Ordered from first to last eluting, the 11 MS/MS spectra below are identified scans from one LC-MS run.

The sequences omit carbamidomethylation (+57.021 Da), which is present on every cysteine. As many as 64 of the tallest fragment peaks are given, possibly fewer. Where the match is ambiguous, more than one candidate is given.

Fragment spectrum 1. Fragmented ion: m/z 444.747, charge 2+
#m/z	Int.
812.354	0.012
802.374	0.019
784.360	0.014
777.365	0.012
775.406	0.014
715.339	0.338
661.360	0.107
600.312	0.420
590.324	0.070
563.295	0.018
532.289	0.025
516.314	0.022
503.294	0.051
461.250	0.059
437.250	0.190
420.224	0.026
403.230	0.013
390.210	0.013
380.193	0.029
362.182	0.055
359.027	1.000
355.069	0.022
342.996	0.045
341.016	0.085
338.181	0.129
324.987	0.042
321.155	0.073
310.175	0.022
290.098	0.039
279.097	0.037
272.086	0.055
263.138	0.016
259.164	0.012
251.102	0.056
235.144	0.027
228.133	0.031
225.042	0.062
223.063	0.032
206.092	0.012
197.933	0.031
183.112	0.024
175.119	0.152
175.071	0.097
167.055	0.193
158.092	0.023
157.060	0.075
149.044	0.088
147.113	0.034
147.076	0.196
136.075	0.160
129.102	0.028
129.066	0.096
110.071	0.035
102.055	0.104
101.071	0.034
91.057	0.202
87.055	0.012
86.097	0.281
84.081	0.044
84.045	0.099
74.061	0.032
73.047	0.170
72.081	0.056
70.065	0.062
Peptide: LNASLNTR (strong)
Fragment ions: {"imm T": 74.06, "imm L/I": 86.10, "imm N": 87.06, "y1-NH3": 158.09, "y1": 175.12, "b2": 228.13, "y3": 390.21, "y4": 503.29, "y5": 590.32, "y6": 661.36, "y7": 775.41}
Looks chimeric with: SSDYVYR, charge 2, m/z 445.20; its peaks: b2 175.07, b3 290.10, y2 338.18, y3 437.25, y4 600.31, y5 715.34, y6 802.37

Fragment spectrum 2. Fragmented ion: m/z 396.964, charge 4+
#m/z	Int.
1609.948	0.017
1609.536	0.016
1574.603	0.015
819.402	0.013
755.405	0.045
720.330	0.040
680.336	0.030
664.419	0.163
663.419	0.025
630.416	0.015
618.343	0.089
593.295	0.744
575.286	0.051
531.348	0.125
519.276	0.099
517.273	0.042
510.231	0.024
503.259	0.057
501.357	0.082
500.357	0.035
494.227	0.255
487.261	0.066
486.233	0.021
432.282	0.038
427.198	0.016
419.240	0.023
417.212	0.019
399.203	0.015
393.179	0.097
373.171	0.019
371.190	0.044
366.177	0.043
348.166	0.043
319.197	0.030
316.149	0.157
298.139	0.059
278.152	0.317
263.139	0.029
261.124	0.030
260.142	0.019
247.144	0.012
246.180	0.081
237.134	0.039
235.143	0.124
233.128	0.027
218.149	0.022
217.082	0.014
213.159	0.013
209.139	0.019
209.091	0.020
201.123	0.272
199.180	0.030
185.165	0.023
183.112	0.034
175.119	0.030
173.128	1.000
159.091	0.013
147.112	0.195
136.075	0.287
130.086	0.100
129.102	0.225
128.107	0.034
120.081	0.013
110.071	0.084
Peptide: NKPYVEVHVGSEVK (strong)
Fragment ions: {"imm H": 110.07, "y1-H2O": 129.10, "y1-NH3": 130.09, "imm Y": 136.08, "y1": 147.11, "y2": 246.18, "y5 2+": 260.14, "b4-NH3": 486.23, "b4": 503.26, "y5": 519.28, "y6": 618.34, "y7": 755.41}
Looks chimeric with: YVVLTAK, charge 2, m/z 397.24; its peaks: y2 218.15, b2 263.14, y3 319.20, y4 432.28, y5 531.35, y6 630.42

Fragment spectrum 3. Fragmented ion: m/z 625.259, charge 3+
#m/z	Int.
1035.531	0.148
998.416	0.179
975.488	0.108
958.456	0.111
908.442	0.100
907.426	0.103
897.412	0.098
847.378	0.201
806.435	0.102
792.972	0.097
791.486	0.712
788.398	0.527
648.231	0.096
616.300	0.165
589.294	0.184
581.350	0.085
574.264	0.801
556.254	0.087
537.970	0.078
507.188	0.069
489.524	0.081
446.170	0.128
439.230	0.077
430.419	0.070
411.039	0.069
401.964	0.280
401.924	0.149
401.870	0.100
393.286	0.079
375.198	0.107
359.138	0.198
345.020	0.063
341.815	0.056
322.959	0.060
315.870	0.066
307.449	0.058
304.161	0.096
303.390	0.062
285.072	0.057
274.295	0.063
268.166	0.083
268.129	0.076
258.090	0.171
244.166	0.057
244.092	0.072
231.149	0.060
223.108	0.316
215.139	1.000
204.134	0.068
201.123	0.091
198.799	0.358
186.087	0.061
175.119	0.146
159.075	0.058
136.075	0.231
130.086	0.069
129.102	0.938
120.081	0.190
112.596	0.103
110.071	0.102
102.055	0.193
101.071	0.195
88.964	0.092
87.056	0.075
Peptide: DPNEEEQNAEEVDEAR (strong)
Fragment ions: {"imm N": 87.06, "imm Q": 101.07, "imm E": 102.06, "y1": 175.12, "y3": 375.20, "y5": 589.29, "y7": 847.38}

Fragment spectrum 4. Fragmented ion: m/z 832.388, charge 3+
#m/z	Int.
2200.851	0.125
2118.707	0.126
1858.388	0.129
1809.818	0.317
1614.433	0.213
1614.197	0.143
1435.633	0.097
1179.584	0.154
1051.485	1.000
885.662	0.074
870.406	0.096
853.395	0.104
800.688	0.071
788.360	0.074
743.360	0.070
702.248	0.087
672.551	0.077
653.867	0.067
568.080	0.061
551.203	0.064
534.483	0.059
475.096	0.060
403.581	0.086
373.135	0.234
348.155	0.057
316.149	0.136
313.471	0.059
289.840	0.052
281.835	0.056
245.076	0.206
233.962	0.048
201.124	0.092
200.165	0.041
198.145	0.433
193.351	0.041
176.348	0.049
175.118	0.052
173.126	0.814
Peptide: SIDEQLGQDCGIKPTESSTSNTK (strong)
Fragment ions: {"a2": 173.13, "b2": 201.12, "int. DE": 245.08, "b3": 316.15, "int. DEQ": 373.14, "b7": 743.36, "y8": 853.40, "y10": 1051.49, "y11": 1179.58, "y17": 1809.82}

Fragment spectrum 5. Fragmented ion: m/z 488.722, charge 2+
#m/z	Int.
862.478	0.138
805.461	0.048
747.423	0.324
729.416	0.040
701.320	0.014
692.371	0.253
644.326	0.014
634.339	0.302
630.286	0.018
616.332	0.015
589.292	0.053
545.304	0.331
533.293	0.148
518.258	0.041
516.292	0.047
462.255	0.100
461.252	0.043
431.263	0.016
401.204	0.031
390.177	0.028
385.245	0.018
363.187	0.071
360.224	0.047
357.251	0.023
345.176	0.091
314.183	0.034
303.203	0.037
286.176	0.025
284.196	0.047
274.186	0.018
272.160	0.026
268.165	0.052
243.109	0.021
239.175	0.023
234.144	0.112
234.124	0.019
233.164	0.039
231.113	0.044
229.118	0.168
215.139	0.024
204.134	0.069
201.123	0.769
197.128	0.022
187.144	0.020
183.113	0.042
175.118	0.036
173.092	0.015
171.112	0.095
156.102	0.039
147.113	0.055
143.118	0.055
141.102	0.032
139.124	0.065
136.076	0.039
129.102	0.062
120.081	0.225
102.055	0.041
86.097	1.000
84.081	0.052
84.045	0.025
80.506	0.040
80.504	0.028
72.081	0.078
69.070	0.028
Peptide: [-17.0265]-QFEAEVDR (strong)
Fragment ions: {"imm V": 72.08, "a1": 84.05, "imm E": 102.06, "imm F": 120.08, "y1": 175.12, "a2": 231.11, "y4": 518.26, "y5": 589.29, "y6-NH3": 701.32}
Looks chimeric with: DILTAVESK, charge 2, m/z 488.27; its peaks: y1 147.11, b2 229.12, y2 234.14, y3 363.19, y4 462.26, y5 533.29, y6 634.34, y7 747.42

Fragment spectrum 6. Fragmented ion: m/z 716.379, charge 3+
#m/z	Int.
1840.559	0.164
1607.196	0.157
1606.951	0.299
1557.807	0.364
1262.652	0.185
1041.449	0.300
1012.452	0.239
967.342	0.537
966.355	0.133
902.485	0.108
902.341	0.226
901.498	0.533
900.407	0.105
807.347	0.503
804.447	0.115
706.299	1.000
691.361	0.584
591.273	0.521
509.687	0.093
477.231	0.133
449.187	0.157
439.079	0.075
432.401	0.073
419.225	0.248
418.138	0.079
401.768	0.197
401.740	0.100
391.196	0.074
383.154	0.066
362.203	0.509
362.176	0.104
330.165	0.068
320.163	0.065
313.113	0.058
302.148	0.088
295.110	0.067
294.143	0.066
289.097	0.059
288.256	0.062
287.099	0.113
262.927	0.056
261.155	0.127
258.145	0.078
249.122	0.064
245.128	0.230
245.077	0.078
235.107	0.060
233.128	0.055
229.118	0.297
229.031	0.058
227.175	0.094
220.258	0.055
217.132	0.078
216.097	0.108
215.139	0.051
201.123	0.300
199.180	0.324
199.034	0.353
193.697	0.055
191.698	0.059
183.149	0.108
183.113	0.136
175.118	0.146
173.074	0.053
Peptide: LDGNMVVRPYTPITLDSQK (strong)
Fragment ions: {"a2": 201.12, "b2": 229.12, "a3": 258.15, "int. DGN": 287.10, "int. TLD": 330.17, "y3": 362.20, "b4-NH3": 383.15, "int. DGNM": 418.14, "y4": 477.23, "y6": 691.36, "y7": 804.45, "y8": 901.50, "y11": 1262.65, "b14": 1557.81}

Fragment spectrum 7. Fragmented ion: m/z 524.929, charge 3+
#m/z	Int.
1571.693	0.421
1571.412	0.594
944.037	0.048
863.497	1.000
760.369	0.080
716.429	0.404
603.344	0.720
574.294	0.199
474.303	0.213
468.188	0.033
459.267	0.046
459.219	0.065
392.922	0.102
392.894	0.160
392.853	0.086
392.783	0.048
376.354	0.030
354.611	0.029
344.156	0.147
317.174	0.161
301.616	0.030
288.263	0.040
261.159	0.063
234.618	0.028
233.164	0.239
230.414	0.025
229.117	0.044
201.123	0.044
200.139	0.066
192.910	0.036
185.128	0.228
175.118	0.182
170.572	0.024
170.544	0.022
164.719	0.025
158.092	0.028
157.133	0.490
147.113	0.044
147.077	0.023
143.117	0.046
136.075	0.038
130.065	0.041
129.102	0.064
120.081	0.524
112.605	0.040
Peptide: TQNIVEQWDNLGR (strong)
Fragment ions: {"y1-NH3": 158.09, "y1": 175.12, "b3": 344.16, "y4": 459.27, "y5": 574.29, "y6": 760.37}

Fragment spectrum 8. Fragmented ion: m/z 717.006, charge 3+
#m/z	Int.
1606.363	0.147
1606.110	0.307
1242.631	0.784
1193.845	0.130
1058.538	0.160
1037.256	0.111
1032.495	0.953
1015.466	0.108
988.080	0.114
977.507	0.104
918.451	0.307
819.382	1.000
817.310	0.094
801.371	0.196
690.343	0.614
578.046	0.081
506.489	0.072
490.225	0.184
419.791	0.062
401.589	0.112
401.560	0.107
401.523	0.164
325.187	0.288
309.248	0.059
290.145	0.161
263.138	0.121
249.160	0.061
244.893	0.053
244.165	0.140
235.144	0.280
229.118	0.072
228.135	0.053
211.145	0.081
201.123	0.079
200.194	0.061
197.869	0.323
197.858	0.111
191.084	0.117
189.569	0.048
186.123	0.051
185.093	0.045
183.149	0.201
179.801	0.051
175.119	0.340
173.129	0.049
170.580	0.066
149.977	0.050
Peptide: SMSANSSELPINVESLAEDR (strong)
Fragment ions: {"int. SL-CO": 173.13, "y1": 175.12, "int. LP-CO": 183.15, "a2": 191.08, "int. SL": 201.12, "int. LP": 211.15, "int. IN": 228.14, "int. VE": 229.12, "y2": 290.15, "int. PIN": 325.19, "y4": 490.23, "y6": 690.34, "y7-H2O": 801.37, "y7": 819.38, "y8": 918.45, "y9-NH3": 1015.47, "y9": 1032.50, "y11": 1242.63}

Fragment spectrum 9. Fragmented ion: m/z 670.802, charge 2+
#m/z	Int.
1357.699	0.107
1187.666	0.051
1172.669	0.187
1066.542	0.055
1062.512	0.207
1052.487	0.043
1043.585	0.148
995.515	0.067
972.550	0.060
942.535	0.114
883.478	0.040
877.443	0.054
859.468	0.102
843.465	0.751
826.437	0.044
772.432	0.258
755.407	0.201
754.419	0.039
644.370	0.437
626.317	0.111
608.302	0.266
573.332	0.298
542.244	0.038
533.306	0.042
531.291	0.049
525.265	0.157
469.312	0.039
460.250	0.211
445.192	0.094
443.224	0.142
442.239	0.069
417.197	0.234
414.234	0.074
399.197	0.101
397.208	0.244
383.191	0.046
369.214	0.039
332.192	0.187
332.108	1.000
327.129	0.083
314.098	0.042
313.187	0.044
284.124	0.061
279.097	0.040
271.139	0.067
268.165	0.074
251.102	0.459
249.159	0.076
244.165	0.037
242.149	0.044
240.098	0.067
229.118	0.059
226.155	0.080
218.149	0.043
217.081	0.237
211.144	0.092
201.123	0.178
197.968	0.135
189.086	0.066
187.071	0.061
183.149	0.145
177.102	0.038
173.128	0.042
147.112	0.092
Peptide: DYGEDVESIWK (strong)
Fragment ions: {"y1": 147.11, "a2": 251.10, "b2": 279.10, "y4": 533.31, "y9": 1062.51}
Looks chimeric with: TDDIPLGEQTVAQAIQNAK, charge 3, m/z 671.35; its peaks: b2 217.08, y2 218.15, b3 332.11, y3 332.19, b4 445.19, y4 460.25, b5 542.24, y5 573.33, y6 644.37, y7 772.43, y8 843.47, y9 942.54, y10 1043.59, y13 1357.70

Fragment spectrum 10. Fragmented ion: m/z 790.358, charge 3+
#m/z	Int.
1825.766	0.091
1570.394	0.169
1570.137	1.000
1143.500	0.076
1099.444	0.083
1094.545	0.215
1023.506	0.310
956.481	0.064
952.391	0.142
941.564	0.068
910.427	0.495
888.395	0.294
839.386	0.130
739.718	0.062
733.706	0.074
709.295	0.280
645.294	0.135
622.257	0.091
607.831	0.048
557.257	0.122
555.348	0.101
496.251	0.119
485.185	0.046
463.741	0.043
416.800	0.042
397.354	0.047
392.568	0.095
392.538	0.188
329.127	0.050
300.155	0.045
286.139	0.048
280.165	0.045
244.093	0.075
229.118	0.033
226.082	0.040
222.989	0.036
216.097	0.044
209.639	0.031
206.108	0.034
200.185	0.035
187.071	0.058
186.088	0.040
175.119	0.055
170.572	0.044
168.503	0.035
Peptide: LSNTPCALVANEFGWSGNM[+15.9949]ER (strong)
Fragment ions: {"y1": 175.12, "y5": 622.26, "y6-CH4SO": 645.29, "y6": 709.30, "y8-CH4SO": 888.40, "y8": 952.39, "b9": 956.48, "y9": 1099.44}
Looks chimeric with: DAVEAAIALDDSSFR, charge 2, m/z 790.38; its peaks: b2 187.07, b3 286.14, y4 496.25, b6 557.26, y7 839.39, y8 910.43, y9 1023.51, y10 1094.55

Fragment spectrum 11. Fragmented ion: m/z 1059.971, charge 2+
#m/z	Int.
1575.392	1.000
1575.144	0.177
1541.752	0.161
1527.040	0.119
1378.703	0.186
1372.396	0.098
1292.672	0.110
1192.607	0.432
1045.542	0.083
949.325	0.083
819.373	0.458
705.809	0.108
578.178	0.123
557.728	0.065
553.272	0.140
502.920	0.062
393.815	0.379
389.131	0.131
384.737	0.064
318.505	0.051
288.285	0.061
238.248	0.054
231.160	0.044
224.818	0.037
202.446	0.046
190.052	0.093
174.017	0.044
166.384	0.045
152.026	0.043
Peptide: [+42.0106]-M[+15.9949]GTDDYSVFLLHEGSYAR (strong)
Fragment ions: {"b1": 190.05, "int. GTDD": 389.13, "y5": 553.27, "b5": 578.18, "y7": 819.37, "y9": 1045.54, "y10": 1192.61, "y12": 1378.70, "y13": 1541.75}

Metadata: Sample species: Schistosoma mansoni. Recorded for this sample: material: esophageal fragment of adult worm; time: adult, 45 days after mouse infection. enzyme=trypsin. Measured on Q Exactive HF.